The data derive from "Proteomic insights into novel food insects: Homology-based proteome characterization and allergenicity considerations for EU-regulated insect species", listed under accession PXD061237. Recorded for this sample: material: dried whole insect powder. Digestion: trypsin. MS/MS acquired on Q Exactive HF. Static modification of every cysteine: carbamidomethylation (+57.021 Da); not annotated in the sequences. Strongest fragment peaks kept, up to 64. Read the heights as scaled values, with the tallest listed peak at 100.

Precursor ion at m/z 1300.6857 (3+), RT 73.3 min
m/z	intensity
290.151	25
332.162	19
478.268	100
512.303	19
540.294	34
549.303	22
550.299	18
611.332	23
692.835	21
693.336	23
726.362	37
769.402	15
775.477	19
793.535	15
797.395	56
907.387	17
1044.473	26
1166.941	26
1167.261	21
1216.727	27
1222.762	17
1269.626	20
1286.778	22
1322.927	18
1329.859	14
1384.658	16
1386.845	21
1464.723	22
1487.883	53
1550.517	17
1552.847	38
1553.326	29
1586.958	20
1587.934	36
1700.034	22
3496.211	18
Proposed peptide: FAAIHADAPEFVDMSVEQEILVTGIKVVDLLAPYAK
How sure: very likely
Not ruled out: none in contention
PTMs: none
Formula: C180H283N41O53S
Calculated mass: 3899.0431 Da
Mass error: -2.0 ppm
Bond coverage: 16 of 35
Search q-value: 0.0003
Source protein: ATP synthase subunit beta (A0A1P9FG40)
Position in protein: 160-195
Measured neutral mass: 3899.035 Da
Assignments: 478.27: y4, 549.30: y5, 775.48: y7, 1216.73: y11, 1386.85: y13, 1487.88: y14, 1586.96: y15, 1700.03: y16, 290.15: b3, 540.29: b5, 611.33: b6, 726.36: b7, 797.40: b8, 1269.63: b12, 1384.66: b13, 692.84: b13(2+), 1044.47: b19(2+), 512.30: a5, 769.40: a8, 332.16: int. APY, 693.34: b13(2+) isotope